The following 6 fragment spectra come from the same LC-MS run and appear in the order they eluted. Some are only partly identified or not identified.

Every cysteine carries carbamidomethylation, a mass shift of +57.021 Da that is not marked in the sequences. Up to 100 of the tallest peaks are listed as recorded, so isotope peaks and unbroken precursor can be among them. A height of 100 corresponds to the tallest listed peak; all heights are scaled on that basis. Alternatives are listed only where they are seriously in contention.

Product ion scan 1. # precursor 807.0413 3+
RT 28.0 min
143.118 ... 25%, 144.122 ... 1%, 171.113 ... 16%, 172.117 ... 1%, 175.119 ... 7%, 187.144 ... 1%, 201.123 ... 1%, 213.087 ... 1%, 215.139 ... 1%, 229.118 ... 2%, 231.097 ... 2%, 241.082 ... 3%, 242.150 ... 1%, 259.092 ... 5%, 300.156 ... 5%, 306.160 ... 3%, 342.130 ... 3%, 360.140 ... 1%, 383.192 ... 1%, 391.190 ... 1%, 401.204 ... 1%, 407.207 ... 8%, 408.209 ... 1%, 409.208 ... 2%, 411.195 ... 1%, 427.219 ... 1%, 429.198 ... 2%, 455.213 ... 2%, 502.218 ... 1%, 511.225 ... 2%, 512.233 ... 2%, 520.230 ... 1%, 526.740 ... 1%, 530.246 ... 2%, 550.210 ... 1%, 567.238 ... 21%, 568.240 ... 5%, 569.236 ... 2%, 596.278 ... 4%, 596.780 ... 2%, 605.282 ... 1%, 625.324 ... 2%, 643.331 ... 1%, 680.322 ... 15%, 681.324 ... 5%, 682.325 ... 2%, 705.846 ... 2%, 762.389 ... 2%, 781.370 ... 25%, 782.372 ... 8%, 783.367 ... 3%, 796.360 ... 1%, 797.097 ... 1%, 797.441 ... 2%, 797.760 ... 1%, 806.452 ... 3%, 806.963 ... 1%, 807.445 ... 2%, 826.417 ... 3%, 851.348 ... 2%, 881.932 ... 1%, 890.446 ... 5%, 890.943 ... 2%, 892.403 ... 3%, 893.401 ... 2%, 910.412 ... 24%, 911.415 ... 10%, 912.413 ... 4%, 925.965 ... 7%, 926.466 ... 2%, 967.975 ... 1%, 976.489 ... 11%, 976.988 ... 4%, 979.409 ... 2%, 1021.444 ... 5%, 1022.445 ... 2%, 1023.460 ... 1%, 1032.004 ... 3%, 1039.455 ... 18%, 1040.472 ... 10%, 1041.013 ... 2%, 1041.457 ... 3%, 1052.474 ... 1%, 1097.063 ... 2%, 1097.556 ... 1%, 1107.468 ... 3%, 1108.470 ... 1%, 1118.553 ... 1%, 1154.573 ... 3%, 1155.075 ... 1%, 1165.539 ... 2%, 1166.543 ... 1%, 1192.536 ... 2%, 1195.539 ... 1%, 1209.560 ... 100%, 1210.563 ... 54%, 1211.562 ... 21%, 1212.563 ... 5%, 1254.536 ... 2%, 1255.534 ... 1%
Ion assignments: [(175.12, "y1 +R"), (851.35, "y6"), (979.41, "y7 +Q"), (1107.47, "y8 +Q"), (1254.54, "y9 +F"), (411.20, "b4"), (796.36, "b7 +QQE"), (1052.47, "b9 +QQ"), (1108.47, "y8 iso1"), (1255.53, "y9 iso1")]
Plausible peptides:
  PQGQQQEQQLFQQCCNELR 90%

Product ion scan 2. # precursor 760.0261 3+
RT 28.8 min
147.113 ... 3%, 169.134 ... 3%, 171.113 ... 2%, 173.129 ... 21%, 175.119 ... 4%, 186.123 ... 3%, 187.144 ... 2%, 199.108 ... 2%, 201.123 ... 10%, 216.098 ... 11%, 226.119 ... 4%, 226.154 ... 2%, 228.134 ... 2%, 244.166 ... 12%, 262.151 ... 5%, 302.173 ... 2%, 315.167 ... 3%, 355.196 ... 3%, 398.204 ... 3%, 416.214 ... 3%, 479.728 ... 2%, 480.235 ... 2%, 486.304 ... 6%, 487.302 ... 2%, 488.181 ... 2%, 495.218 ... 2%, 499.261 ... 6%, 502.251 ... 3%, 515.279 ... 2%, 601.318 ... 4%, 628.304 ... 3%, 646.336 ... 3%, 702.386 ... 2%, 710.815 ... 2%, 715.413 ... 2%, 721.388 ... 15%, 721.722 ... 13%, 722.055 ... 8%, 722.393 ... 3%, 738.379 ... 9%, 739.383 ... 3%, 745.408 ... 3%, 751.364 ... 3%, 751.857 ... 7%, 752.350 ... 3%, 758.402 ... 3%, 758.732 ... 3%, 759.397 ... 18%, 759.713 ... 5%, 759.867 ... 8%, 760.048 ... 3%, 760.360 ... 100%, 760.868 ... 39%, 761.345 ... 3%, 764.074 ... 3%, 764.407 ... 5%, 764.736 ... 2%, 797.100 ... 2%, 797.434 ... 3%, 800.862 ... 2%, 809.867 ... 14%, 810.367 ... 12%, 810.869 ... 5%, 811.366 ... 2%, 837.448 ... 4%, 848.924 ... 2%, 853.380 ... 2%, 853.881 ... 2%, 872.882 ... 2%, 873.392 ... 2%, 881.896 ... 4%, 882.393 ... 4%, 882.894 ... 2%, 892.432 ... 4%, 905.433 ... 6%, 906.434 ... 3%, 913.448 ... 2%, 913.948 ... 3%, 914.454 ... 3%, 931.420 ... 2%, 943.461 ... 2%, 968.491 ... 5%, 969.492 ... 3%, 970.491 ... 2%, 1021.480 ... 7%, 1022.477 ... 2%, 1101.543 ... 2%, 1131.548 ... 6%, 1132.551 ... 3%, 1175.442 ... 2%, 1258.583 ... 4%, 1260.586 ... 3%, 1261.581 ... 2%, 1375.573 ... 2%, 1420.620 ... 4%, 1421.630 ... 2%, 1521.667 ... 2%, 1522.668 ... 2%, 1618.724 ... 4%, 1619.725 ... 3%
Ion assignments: [(147.11, "y1 +K"), (244.17, "y2 +P"), (502.25, "y4 +EE"), (601.32, "y5 +V"), (738.38, "y6 +H"), (837.45, "y7 +V"), (968.49, "y8 +M"), (1131.55, "y9 +Y"), (1260.59, "y10 +E"), (1420.62, "y11 +C"), (710.82, "y11++"), (1521.67, "y12 +T"), (1618.72, "y13 +P"), (809.87, "y13++"), (853.38, "y14++ +S"), (881.90, "y15++ +G"), (931.42, "y16++ +V"), (201.12, "b2 +TV"), (302.17, "b3 +T"), (416.21, "b4 +N"), (515.28, "b5 +V"), (226.15, "y2-H2O"), (355.20, "y3-H2O"), (800.86, "y13-H2O++"), (872.88, "y15-H2O++"), (398.20, "b4-H2O"), (173.13, "a2"), (171.11, "int(PT-CO)"), (199.11, "int(PT)"), (216.10, "int(TN)"), (315.17, "int(VTN)"), (488.18, "int(PTCE)"), (495.22, "int(HVEE)"), (739.38, "y6 iso1"), (810.37, "y13++ iso1"), (810.87, "y13++ iso2"), (811.37, "y13++ iso3"), (853.88, "y14++ iso1"), (882.39, "y15++ iso1"), (882.89, "y15++ iso2"), (969.49, "y8 iso1"), (970.49, "y8 iso2"), (1132.55, "y9 iso1"), (1261.58, "y10 iso1"), (1421.63, "y11 iso1"), (1522.67, "y12 iso1"), (1619.73, "y13 iso1")]
Plausible peptides:
  TVTNVGSPTCEYMVHVEEPK via the M+1 peak 99%

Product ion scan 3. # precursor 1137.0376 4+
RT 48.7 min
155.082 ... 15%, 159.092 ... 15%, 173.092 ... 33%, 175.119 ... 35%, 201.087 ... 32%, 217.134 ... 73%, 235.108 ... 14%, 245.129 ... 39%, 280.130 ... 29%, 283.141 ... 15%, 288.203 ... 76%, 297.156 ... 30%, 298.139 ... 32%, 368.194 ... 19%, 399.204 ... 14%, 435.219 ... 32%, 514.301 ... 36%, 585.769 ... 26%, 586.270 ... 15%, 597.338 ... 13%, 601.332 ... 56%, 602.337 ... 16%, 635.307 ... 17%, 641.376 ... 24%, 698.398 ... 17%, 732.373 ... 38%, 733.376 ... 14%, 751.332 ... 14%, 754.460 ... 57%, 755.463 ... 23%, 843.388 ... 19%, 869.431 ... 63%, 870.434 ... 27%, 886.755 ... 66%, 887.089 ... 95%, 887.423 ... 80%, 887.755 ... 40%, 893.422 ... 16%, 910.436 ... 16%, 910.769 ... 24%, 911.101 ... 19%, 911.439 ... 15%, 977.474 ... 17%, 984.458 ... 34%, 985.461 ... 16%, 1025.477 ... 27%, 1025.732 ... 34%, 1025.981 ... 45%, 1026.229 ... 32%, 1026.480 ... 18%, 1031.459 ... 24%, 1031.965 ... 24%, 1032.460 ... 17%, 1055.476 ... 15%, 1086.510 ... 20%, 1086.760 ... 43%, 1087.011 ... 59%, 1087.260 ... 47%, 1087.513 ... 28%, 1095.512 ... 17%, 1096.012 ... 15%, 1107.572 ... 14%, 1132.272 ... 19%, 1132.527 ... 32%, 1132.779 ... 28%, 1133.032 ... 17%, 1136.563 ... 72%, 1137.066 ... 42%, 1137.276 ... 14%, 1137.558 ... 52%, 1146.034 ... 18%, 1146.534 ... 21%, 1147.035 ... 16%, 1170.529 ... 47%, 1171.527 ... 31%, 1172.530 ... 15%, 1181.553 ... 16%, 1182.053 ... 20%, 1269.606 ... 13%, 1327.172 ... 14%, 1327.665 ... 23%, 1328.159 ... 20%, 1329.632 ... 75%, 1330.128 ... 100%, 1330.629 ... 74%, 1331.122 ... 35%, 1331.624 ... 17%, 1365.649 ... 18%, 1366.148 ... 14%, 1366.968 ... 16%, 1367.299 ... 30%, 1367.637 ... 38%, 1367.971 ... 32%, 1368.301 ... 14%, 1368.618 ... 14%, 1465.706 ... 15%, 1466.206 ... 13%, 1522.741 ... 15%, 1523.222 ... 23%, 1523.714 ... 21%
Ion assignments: [(175.12, "y1 +R"), (288.20, "y2 +L"), (514.30, "y4 +PE"), (601.33, "y5 +S"), (732.37, "y6 +M"), (869.43, "y7 +H"), (435.22, "y7++"), (984.46, "y8 +D"), (1170.53, "y9 +W"), (585.77, "y9++"), (1269.61, "y10 +V"), (635.31, "y10++"), (1031.46, "y17++"), (1095.51, "y18++ +K"), (1146.03, "y19++ +T"), (1181.55, "y20++ +A"), (1329.63, "y23++ +PAQ"), (886.76, "y23+++"), (910.44, "y24+++ +A"), (201.09, "b2 +EA"), (298.14, "b3 +P"), (1086.51, "y18-H2O++"), (280.13, "b3-H2O"), (173.09, "a2"), (217.13, "int(PF-CO)"), (235.11, "int(FS)"), (245.13, "int(PF)"), (283.14, "int(PNA)"), (297.16, "int(PAQ)"), (368.19, "int(APAQ)"), (597.34, "int(PAQATK)"), (159.09, "immonium W"), (586.27, "y9++ iso1"), (602.34, "y5 iso1"), (733.38, "y6 iso1"), (870.43, "y7 iso1"), (887.09, "y23+++ iso1"), (887.42, "y23+++ iso2"), (887.76, "y23+++ iso3"), (910.77, "y24+++ iso1"), (911.10, "y24+++ iso2"), (911.44, "y24+++ iso3"), (985.46, "y8 iso1"), (1031.97, "y17++ iso1"), (1032.46, "y17++ iso2"), (1087.01, "y18-H2O++ iso1"), (1087.51, "y18-H2O++ iso2"), (1096.01, "y18++ iso1"), (1146.53, "y19++ iso1"), (1147.04, "y19++ iso2"), (1171.53, "y9 iso1"), (1172.53, "y9 iso2"), (1182.05, "y20++ iso1"), (1330.13, "y23++ iso1"), (1330.63, "y23++ iso2"), (1331.12, "y23++ iso3")]
Plausible peptides:
  EAPFPNACHFSQINSLAPAQATKFEAGQMEVWDHMSPELR via the M+3 peak 45%
  EAPFPNACHFSQIN[Deamidated]SLAPAQATKFEAGQMEVWDHMSPELR via the M+2 peak 45%

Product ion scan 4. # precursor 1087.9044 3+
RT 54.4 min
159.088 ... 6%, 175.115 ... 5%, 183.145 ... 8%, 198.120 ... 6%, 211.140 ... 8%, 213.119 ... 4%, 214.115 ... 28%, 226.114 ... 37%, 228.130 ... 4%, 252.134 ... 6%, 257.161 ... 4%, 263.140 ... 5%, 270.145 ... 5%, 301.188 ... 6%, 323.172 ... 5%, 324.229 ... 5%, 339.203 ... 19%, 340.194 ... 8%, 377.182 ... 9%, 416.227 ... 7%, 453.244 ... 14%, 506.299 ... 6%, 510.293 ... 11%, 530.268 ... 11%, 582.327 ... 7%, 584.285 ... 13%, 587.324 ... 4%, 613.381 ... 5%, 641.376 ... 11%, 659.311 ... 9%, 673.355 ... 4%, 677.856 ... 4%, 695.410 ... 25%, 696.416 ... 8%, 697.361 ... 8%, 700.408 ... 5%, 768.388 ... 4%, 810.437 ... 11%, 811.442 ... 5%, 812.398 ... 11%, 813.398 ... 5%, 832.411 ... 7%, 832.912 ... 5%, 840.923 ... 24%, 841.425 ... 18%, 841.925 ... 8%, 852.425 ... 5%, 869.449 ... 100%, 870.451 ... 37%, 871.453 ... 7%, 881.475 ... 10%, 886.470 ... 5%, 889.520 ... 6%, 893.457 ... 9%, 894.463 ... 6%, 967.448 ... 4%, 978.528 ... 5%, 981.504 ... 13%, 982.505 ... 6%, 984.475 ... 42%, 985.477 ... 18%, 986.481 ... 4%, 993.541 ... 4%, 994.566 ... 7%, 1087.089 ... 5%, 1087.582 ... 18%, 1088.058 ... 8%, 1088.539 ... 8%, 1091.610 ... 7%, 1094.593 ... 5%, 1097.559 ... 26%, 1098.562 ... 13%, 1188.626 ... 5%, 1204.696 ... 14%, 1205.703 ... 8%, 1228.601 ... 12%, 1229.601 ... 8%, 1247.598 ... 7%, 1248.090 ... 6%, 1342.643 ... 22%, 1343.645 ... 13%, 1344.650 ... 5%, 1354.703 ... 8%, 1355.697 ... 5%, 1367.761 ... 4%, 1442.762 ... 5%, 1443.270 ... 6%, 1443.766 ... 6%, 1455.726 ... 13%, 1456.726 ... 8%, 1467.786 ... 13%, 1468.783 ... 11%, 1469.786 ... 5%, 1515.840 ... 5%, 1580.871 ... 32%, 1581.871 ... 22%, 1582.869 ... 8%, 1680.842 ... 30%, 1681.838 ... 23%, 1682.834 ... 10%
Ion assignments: [(416.23, "y4"), (530.27, "y5 +N"), (659.31, "y6 +E"), (869.45, "y8 +PI"), (984.48, "y9 +D"), (1228.60, "y11 +MI"), (1342.64, "y12 +N"), (1455.73, "y13 +L"), (1680.84, "y15 +PQ"), (840.92, "y15++"), (1442.76, "y26++"), (377.18, "b3 +VNY"), (587.32, "b5 +PI"), (700.41, "b6 +I"), (886.47, "b8 +AD"), (1097.56, "b10 +PN"), (1354.70, "b12 +KE"), (677.86, "b12++"), (1467.79, "b13 +I"), (1580.87, "b14 +I"), (852.43, "y8-NH3"), (967.45, "y9-NH3"), (832.41, "y15-NH3++"), (324.23, "int(PII)"), (339.20, "int(IPQ)"), (453.24, "int(PQLN)"), (510.29, "int(PIIAD)"), (582.33, "int(PNKEI)"), (584.29, "int(PQLNM)"), (695.41, "int(PNKEII)"), (696.42, "int(PNKEII) iso1"), (832.91, "y15-NH3++ iso1"), (841.43, "y15++ iso1"), (841.93, "y15++ iso2"), (870.45, "y8 iso1"), (871.45, "y8 iso2"), (985.48, "y9 iso1"), (986.48, "y9 iso2"), (1098.56, "b10 iso1"), (1229.60, "y11 iso1"), (1343.65, "y12 iso1"), (1344.65, "y12 iso2"), (1355.70, "b12 iso1"), (1443.27, "y26++ iso1"), (1443.77, "y26++ iso2"), (1456.73, "y13 iso1"), (1468.78, "b13 iso1"), (1469.79, "b13 iso2"), (1581.87, "b14 iso1"), (1582.87, "b14 iso2"), (1681.84, "y15 iso1"), (1682.83, "y15 iso2")]
Plausible peptides:
  VNYPIIADPNKEIIPQLNMIDPIENGPSR via the M+1 peak 99%

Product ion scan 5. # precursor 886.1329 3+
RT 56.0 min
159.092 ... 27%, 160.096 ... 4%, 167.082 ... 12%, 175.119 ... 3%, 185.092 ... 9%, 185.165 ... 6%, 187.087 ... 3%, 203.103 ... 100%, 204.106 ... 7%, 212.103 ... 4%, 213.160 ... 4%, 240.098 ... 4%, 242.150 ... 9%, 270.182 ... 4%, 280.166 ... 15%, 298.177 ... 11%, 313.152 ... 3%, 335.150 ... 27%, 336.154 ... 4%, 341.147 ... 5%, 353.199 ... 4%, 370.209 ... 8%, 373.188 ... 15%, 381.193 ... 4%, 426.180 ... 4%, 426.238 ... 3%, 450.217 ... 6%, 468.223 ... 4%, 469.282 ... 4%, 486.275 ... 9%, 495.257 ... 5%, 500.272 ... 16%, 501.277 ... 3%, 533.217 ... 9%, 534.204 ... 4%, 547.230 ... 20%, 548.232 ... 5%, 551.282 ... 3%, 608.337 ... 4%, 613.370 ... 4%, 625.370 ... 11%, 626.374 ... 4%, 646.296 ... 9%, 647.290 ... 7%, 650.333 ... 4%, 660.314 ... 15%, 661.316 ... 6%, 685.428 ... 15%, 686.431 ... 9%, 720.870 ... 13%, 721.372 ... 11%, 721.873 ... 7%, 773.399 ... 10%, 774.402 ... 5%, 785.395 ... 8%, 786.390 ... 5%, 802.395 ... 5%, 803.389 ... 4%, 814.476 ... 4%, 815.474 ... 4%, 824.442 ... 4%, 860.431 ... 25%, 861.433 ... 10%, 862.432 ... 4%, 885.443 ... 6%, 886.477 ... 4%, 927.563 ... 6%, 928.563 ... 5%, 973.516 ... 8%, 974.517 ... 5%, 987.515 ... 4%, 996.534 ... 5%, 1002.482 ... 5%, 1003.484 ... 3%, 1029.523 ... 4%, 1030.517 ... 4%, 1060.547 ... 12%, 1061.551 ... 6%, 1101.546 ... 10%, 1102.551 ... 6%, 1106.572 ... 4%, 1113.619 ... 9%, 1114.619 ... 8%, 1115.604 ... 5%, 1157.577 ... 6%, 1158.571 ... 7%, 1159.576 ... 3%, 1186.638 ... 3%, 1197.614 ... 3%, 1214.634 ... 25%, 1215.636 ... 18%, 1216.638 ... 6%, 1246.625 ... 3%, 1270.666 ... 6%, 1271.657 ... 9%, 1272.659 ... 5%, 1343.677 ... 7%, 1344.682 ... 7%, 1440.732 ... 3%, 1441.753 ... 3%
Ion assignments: [(175.12, "y1 +R"), (335.15, "y2 +C"), (547.23, "y4 +PD"), (660.31, "y5 +L"), (773.40, "y6 +I"), (860.43, "y7 +S"), (973.52, "y8 +I"), (1060.55, "y9 +S"), (1246.63, "y10 +W"), (1343.68, "y11 +P"), (1440.73, "y12 +P"), (720.87, "y12++"), (213.16, "b2 +VL"), (824.44, "b7"), (987.52, "b8 +Y"), (1101.55, "b9 +N"), (551.28, "b9++"), (1214.63, "b10 +L"), (1197.61, "b10-NH3"), (185.17, "a2"), (1186.64, "a10"), (381.19, "int(PPW)"), (468.22, "int(PPWS)"), (159.09, "immonium W"), (160.10, "immonium W iso1"), (336.15, "y2 iso1"), (548.23, "y4 iso1"), (661.32, "y5 iso1"), (721.37, "y12++ iso1"), (721.87, "y12++ iso2"), (774.40, "y6 iso1"), (861.43, "y7 iso1"), (862.43, "y7 iso2"), (974.52, "y8 iso1"), (1061.55, "y9 iso1"), (1102.55, "b9 iso1"), (1215.64, "b10 iso1"), (1216.64, "b10 iso2"), (1344.68, "y11 iso1")]
Plausible peptides:
  VLFNNVHYNLPPWSISILPDCR via the M+2 peak 99%

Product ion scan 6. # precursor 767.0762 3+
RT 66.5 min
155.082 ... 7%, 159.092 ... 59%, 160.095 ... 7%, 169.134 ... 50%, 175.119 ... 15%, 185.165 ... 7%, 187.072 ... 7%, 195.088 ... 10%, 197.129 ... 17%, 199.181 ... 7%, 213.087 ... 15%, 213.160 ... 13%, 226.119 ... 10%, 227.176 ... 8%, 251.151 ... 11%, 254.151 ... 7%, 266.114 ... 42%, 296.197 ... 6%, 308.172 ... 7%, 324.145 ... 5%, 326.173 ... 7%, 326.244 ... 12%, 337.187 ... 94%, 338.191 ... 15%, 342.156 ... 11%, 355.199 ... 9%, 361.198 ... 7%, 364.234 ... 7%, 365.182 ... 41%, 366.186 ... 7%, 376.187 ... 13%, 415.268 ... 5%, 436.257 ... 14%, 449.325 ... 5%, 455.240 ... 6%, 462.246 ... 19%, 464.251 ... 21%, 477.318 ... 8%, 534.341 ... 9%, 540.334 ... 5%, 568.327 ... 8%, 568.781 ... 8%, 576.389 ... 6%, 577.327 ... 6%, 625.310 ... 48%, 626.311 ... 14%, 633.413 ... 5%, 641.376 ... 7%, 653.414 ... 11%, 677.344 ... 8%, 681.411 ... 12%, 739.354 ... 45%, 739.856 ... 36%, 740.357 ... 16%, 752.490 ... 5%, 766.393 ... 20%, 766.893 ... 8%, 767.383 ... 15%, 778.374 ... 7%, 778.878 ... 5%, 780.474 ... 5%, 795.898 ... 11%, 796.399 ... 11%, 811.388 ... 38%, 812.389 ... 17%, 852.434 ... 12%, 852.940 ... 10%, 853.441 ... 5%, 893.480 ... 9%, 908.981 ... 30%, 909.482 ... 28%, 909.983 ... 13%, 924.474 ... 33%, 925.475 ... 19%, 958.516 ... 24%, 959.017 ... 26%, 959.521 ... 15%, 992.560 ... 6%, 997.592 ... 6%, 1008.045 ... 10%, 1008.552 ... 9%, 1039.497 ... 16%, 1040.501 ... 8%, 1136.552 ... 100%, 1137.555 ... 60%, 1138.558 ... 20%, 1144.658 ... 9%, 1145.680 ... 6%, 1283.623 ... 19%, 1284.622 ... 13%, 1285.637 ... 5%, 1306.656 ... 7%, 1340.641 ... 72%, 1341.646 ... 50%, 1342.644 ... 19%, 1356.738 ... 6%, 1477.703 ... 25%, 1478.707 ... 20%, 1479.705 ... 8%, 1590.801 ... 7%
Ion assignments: [(175.12, "y1 +R"), (361.20, "y2 +W"), (462.25, "y3 +T"), (625.31, "y4 +Y"), (811.39, "y5 +W"), (924.47, "y6 +L"), (1039.50, "y7 +D"), (1136.55, "y8 +P"), (568.78, "y8++"), (1283.62, "y9 +F"), (1340.64, "y10 +G"), (1477.70, "y11 +H"), (739.35, "y11++"), (1590.80, "y12 +L"), (795.90, "y12++"), (852.43, "y13++ +L"), (908.98, "y14++ +L"), (958.52, "y15++ +V"), (1008.05, "y16++ +V"), (187.07, "b2 +EG"), (266.11, "b3-H2O"), (365.18, "b4-H2O"), (464.25, "b5-H2O"), (997.59, "b10-H2O"), (1144.66, "b11-H2O"), (1356.74, "b13-H2O"), (155.08, "int(GP)"), (169.13, "int(PV-CO)"), (185.17, "int(VL-CO)"), (195.09, "int(HG)"), (197.13, "int(PV)"), (199.18, "int(LL-CO)"), (213.09, "int(PD)"), (213.16, "int(VL)"), (227.18, "int(LL)"), (251.15, "int(LH)"), (254.15, "int(GPV)"), (296.20, "int(PVV)"), (308.17, "int(LHG)"), (326.17, "int(PDL)"), (326.24, "int(VLL)"), (342.16, "int(HGF)"), (364.23, "int(LLH)"), (455.24, "int(LHGF)"), (477.32, "int(LLLH)"), (159.09, "immonium W"), (160.10, "immonium W iso1"), (366.19, "b4-H2O iso1"), (626.31, "y4 iso1"), (739.86, "y11++ iso1"), (740.36, "y11++ iso2"), (796.40, "y12++ iso1"), (812.39, "y5 iso1"), (852.94, "y13++ iso1"), (853.44, "y13++ iso2"), (909.48, "y14++ iso1"), (909.98, "y14++ iso2"), (925.48, "y6 iso1"), (959.02, "y15++ iso1"), (959.52, "y15++ iso2"), (1008.55, "y16++ iso1"), (1040.50, "y7 iso1"), (1137.56, "y8 iso1"), (1138.56, "y8 iso2"), (1284.62, "y9 iso1"), (1341.65, "y10 iso1"), (1342.64, "y10 iso2"), (1478.71, "y11 iso1"), (1479.71, "y11 iso2")]
Plausible peptides:
  EGPVVLLLHGFPDLWYTWR via the M+1 peak 99%

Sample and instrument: The biological source of the sample is Arabidopsis thaliana. Peptides were produced with trypsin as the protease. Instrument: Q Exactive HF, HCD.